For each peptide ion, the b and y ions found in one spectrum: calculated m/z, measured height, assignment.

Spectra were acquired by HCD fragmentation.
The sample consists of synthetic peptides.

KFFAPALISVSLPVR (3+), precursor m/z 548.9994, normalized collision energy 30
```text
- 175.119/0.05 = y1
- 186.124/0.02 = y3^2
- 331.687/0.02 = b6^2
- 335.716/0.02 = y6^2
- 371.240/0.37 = y3
- 379.232/0.01 = y7^2
- 388.229/0.05 = b7^2
- 423.239/0.01 = b3
- 435.774/0.02 = y8^2
- 444.771/0.03 = b8^2
- 484.324/0.22 = y4
- 488.287/0.07 = b9^2
- 494.276/0.11 = b4
- 571.356/1.00 = y5
- 581.337/0.02 = b11^2
- 662.366/0.36 = b6
- 670.425/0.30 = y6
- 757.457/0.87 = y7
- 775.450/0.81 = b7
- 870.541/0.09 = y8
- 888.534/0.14 = b8
- 975.566/0.08 = b9
```

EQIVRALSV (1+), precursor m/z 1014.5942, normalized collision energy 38
```text
- 258.108/1.00 = b2
- 371.193/0.45 = b3
- 470.261/0.09 = b4
- 545.341/0.12 = y5
- 626.362/0.25 = b5
- 697.399/0.09 = b6
- 885.552/0.16 = y8
- 897.515/0.16 = b8
```

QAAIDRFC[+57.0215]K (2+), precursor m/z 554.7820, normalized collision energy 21
```text
- 147.113/0.31 = y1
- 200.103/0.56 = b2
- 271.140/0.31 = b3
- 307.143/0.06 = y2
- 384.224/0.06 = b4
- 455.234/0.31 = y7^2
- 481.729/0.44 = b8^2
- 490.753/0.31 = y8^2
- 499.251/0.38 = b5
- 610.313/0.62 = y4
- 725.340/0.50 = y5
- 838.424/0.56 = y6
- 909.461/1.00 = y7
- 962.451/0.25 = b8
- 980.498/0.19 = y8
```

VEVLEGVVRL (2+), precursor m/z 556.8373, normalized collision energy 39
```text
- 132.102/0.01 = y1
- 229.118/1.00 = b2
- 288.203/0.06 = y2
- 328.187/0.16 = b3
- 387.271/0.06 = y3
- 486.340/0.04 = y4
- 543.361/0.58 = y5
- 672.404/0.72 = y6
- 785.488/0.59 = y7
- 884.556/0.48 = y8
- 1013.599/0.11 = y9
```

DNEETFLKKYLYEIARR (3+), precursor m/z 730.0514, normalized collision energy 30
```text
- 175.119/0.14 = y1
- 230.077/0.50 = b2
- 258.174/0.05 = y4^2
- 359.120/0.23 = b3
- 488.162/0.09 = b4
- 542.301/0.09 = y8^2
- 589.210/0.05 = b5
- 606.348/0.18 = y9^2
- 670.396/0.32 = y10^2
- 726.938/0.36 = y11^2
- 800.472/0.59 = y12^2
- 850.996/1.00 = y13^2
- 915.517/0.91 = y14^2
- 980.039/0.55 = y15^2
- 1007.518/0.05 = b16^2
```

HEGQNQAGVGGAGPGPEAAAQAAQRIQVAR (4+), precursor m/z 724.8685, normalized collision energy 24
```text
- 283.620/0.02 = b5^2
- 347.649/0.14 = b6^2
- 383.167/0.17 = b7^2
- 411.678/0.24 = b8^2
- 452.189/0.04 = b4
- 461.212/0.20 = b9^2
- 489.723/0.13 = b10^2
- 518.234/0.24 = b11^2
- 527.294/0.06 = y15^3
- 546.301/0.02 = y16^3
- 553.752/0.17 = b12^2
- 566.232/0.04 = b5
- 578.652/0.66 = y17^3
- 582.263/0.16 = b13^2
- 597.659/0.49 = y18^3
- 606.352/0.01 = y11^2
- 621.338/0.07 = y19^3
- 640.345/0.11 = y20^3
- 641.871/0.03 = y12^2
- 659.352/0.27 = y21^3
- 677.389/0.04 = y13^2
- 692.375/0.08 = y22^3
- 694.290/0.12 = b6
- 711.382/0.08 = y23^3
- 735.061/0.02 = y24^3
- 765.327/0.15 = b7
- 790.437/0.21 = y15^2
- 818.948/0.10 = y16^2
- 822.349/0.45 = b8
- 867.474/1.00 = y17^2
- 895.985/0.70 = y18^2
- 921.417/0.25 = b9
- 931.503/0.13 = y19^2
- 960.014/0.32 = y20^2
- 978.439/0.09 = b10
- 988.525/0.86 = y21^2
- 1035.460/0.07 = b11
- 1038.059/0.05 = y22^2
- 1066.570/0.15 = y23^2
- 1102.088/0.02 = y24^2
- 1106.497/0.11 = b12
- 1163.519/0.14 = b13
```

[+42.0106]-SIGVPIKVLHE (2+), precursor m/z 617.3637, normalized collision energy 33
```text
- 148.060/0.02 = y1
- 243.134/0.13 = b2
- 285.119/0.17 = y2
- 300.155/1.00 = b3
- 398.203/0.09 = y3
- 399.224/0.05 = b4
- 418.255/0.26 = y7^2
- 418.766/0.10 = b8^2
- 467.790/0.02 = y8^2
- 496.300/0.01 = y9^2
- 497.272/0.06 = y4
- 552.842/0.03 = y10^2
- 625.367/0.09 = y5
- 738.451/0.02 = y6
- 835.504/0.61 = y7
- 836.524/0.23 = b8
- 934.572/0.02 = y8
- 949.608/0.03 = b9
- 991.594/0.05 = y9
```